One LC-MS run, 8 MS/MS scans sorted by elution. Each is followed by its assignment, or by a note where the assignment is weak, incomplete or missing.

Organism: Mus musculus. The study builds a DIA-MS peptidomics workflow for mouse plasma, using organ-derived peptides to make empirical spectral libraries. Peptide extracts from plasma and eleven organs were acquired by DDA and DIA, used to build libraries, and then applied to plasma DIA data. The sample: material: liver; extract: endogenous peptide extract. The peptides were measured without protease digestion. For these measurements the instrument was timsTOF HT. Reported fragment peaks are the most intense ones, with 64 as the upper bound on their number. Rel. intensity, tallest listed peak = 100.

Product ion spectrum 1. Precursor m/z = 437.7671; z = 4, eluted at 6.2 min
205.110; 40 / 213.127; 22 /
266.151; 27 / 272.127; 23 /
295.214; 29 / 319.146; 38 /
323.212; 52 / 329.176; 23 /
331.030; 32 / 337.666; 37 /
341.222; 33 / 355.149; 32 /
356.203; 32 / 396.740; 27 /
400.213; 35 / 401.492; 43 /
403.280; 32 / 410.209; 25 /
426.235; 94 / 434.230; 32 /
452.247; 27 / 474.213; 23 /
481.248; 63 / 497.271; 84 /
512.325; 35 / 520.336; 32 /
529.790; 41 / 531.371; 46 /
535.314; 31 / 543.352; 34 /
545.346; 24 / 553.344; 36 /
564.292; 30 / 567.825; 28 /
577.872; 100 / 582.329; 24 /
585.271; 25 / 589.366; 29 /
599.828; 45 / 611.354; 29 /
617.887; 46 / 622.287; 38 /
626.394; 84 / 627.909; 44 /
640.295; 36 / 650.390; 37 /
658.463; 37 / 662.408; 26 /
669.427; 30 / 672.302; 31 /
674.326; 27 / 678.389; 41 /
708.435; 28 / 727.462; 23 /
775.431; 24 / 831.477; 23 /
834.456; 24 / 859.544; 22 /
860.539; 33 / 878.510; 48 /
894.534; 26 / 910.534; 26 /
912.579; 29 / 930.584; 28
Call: KEAPAPPKAEAKAKALK - 0.90
Calculated monoisotopic mass: 1747.0356 Da
Intensity explained: 24%
Organism: Mus musculus
Peak labels:
ion	m/z
b_4-NH3(2+)	205.11
int PAP	266.15
b_4	426.24
b_5	497.27
y_10-H2O(2+)	520.34
y_11(2+)	577.87
y_12-NH3(2+)	617.89
y_12(2+)	626.39
y_6	658.46

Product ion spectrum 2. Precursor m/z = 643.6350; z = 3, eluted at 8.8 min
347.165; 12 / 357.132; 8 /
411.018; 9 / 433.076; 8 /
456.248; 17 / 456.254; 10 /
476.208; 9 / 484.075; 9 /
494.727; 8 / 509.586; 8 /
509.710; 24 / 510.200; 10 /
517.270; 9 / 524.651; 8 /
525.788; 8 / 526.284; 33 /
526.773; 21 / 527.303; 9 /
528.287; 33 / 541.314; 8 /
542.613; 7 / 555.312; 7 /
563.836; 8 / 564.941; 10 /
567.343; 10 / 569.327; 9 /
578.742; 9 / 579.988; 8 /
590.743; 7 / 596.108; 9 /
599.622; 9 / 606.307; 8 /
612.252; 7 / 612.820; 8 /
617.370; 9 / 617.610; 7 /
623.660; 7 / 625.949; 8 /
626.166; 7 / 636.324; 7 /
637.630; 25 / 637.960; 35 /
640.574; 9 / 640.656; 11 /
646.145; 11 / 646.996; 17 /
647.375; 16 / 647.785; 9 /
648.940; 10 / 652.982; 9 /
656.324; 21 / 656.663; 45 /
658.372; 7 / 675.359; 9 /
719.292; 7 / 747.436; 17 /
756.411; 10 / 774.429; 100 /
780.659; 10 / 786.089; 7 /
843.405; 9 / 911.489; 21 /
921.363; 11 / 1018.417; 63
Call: RTAQAFVHPSDQDEGRD - 0.99
Calculated monoisotopic mass: 1927.8773 Da
Intensity explained: 41%
Organism: Mus musculus
Peak labels:
ion	m/z
y_3	347.17
b_8(2+)	456.25
y_4	476.21
y_9(2+)	509.71
b_5	528.29
precursor-H2O(3+)	637.63
precursor-NH3(3+)	637.96
b_6	675.36
y_6	719.29
b_7-H2O	756.41
b_7	774.43
b_8	911.49
y_8	921.36
y_9	1018.42

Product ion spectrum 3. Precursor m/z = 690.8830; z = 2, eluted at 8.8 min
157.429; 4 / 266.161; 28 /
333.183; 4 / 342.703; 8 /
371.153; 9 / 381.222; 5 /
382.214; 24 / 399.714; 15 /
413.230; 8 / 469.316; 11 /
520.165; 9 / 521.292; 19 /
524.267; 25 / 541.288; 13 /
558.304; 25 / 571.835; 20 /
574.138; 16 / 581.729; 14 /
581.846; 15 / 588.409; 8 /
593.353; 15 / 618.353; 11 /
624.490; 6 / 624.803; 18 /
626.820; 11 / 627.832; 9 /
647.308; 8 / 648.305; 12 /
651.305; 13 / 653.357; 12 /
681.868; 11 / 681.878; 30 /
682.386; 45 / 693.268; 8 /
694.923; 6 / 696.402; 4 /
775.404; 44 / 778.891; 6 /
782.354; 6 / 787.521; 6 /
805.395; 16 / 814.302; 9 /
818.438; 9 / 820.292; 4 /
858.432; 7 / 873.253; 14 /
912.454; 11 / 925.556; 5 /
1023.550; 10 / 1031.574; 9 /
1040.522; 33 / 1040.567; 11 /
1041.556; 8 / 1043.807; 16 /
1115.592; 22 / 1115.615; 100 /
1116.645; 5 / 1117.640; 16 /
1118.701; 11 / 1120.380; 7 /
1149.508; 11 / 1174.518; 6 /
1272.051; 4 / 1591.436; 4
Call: HKPGTDYLKPPK - 0.65; something else - 0.35
Peak labels:
ion	m/z
b_2	266.16
y_4	469.32
b_5	521.29
y_10(2+)	558.30
int PGTDYL	647.31
precursor-H2O(2+)	681.88
precursor-NH3(2+)	682.39
b_7-NH3	782.35
b_8	912.45
b_9	1040.57
y_10	1115.62

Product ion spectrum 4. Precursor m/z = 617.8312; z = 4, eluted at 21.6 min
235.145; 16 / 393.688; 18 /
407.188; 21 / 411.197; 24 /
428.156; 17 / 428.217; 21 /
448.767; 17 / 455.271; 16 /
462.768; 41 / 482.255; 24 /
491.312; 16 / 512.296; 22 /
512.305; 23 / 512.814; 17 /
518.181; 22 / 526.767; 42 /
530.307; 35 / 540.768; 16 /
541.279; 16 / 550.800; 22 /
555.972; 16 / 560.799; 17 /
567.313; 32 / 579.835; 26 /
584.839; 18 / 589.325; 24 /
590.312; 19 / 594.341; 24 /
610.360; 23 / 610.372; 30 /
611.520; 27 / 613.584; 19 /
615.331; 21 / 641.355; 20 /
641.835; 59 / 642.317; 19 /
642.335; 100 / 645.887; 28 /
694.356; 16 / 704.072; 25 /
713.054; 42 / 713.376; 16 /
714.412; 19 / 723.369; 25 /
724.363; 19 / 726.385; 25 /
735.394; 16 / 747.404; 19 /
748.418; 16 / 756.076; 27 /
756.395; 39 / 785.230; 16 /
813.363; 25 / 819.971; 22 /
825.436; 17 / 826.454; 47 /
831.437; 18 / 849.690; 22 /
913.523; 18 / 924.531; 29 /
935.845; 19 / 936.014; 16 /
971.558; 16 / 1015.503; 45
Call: TNPRVEKVVYPGLPSHPQHELA - 0.90
Calculated monoisotopic mass: 2467.2972 Da
Intensity explained: 23%
Organism: Mus musculus
Peak labels:
ion	m/z
b_8(2+)	462.77
b_9(2+)	512.31
int PRVEK	610.37
precursor-NH3(4+)	613.58
y_12(2+)	641.84
y_6	694.36
b_19(3+)	713.05
y_13(2+)	723.37
b_20(3+)	756.08
b_8	924.53
y_9	1015.50

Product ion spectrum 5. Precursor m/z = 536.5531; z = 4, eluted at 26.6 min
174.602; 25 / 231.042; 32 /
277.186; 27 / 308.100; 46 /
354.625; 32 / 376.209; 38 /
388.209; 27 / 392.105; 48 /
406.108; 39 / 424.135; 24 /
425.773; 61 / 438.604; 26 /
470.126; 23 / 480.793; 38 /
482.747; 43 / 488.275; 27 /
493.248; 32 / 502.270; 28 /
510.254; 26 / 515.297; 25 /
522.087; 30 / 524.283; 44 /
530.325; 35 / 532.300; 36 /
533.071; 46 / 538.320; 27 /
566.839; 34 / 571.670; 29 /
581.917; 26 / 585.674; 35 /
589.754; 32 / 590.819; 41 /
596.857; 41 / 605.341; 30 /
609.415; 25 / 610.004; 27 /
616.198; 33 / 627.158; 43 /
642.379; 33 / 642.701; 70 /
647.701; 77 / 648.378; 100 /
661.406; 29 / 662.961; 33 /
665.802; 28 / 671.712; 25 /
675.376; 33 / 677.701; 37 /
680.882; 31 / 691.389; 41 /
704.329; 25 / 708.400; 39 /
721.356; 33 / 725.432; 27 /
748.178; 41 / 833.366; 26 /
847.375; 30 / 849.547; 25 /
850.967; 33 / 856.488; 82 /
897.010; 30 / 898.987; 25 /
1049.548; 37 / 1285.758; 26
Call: AMKTYVEKVDELKKKYGI - 0.90
Calculated monoisotopic mass: 2142.1759 Da
Intensity explained: 17%
Organism: Mus musculus
Peak labels:
ion	m/z
y_8-H2O(2+)	480.79
precursor-NH3(4+)	532.30
y_9-H2O(2+)	538.32
y_10(2+)	596.86
y_16(3+)	647.70
y_17(3+)	691.39
y_12(2+)	725.43
y_7	849.55
y_14(2+)	856.49

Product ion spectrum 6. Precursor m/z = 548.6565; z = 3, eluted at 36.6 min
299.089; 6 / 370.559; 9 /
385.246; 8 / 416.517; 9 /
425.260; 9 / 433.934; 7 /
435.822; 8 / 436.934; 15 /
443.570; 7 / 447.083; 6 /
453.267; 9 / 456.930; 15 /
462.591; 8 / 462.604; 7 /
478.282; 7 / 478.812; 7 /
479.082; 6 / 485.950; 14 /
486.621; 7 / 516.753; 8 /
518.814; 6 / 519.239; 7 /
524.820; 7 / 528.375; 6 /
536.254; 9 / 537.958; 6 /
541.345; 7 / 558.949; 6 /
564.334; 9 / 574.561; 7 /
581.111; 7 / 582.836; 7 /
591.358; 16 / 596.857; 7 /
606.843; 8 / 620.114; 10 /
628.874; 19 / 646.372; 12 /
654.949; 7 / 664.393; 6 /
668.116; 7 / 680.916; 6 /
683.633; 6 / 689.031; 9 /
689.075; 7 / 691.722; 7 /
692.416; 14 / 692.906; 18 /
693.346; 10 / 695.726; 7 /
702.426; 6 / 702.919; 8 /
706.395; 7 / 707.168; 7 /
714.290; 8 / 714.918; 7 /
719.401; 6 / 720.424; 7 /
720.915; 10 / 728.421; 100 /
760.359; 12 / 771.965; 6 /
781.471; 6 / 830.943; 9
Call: PTVSVKRDLLFQALG - 0.60; something else - 0.40
Peak labels:
ion	m/z
b_11(2+)	628.87
b_12(2+)	692.91
y_13-NH3(2+)	714.92
b_13-H2O(2+)	719.40
b_13(2+)	728.42

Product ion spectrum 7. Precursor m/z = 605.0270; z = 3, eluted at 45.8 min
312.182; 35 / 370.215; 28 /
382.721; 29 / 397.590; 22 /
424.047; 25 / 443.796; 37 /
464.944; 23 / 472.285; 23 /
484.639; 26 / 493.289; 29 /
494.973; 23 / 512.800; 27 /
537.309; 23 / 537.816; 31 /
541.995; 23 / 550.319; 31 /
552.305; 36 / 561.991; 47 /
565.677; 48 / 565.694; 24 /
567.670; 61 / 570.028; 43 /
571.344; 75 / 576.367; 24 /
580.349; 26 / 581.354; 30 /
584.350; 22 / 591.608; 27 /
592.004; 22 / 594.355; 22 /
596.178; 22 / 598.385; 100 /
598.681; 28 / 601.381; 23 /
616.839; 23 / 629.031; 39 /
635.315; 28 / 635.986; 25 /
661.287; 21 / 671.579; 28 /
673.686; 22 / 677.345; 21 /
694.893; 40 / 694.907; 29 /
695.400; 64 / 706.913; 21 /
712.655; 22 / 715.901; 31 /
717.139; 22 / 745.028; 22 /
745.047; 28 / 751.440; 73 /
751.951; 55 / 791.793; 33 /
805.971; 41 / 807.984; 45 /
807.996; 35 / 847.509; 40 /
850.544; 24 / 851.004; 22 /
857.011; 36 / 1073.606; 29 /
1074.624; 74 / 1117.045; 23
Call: TPLLTTLPEKVRNFLA - 0.90
Calculated monoisotopic mass: 1812.0509 Da
Intensity explained: 20%
Organism: Mus musculus
Peak labels:
ion	m/z
y_9(2+)	537.31
y_15(3+)	571.34
y_12(2+)	694.89
y_12(2+)+i	695.40
y_13(2+)	751.44
b_14(2+)	805.97
y_14(2+)	807.98
y_7	847.51
y_9	1073.61

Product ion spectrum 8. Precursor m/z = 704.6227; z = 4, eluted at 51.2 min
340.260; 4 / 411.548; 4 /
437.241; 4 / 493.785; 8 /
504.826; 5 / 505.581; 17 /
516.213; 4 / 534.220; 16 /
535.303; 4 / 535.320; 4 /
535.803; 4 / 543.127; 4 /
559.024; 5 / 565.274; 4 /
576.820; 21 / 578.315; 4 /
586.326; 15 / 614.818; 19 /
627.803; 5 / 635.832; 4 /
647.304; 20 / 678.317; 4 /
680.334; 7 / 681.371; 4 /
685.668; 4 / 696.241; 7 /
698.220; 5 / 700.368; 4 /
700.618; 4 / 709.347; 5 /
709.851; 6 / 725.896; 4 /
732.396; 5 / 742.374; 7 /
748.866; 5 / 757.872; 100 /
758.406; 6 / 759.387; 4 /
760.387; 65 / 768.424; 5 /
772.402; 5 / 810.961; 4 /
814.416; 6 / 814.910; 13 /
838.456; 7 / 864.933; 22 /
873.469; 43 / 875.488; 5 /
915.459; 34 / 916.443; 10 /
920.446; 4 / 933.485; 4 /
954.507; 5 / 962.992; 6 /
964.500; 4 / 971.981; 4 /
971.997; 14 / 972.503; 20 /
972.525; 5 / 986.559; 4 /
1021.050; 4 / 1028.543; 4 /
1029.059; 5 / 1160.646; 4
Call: PSAYDLLILTTIPGLNYRHYQVMH - 0.90
Calculated monoisotopic mass: 2814.4527 Da
Intensity explained: 62%
Organism: Mus musculus
Peak labels:
ion	m/z
int LLI	340.26
y_12(3+)	505.58
b_5-H2O	516.21
b_5	534.22
b_6	647.30
precursor-NH3(4+)	700.37
precursor-NH3(4+)+i	700.62
y_11(2+)	709.35
y_11(2+)+i	709.85
a_7	732.40
b_7-H2O	742.37
y_12(2+)	757.87
b_7	760.39
y_13(2+)	814.42
y_14(2+)	864.93
b_8	873.47
y_15(2+)	915.46
y_16-H2O(2+)	962.99
y_16(2+)	972.00
y_16(2+)+i	972.50
b_9	986.56
y_17(2+)	1028.54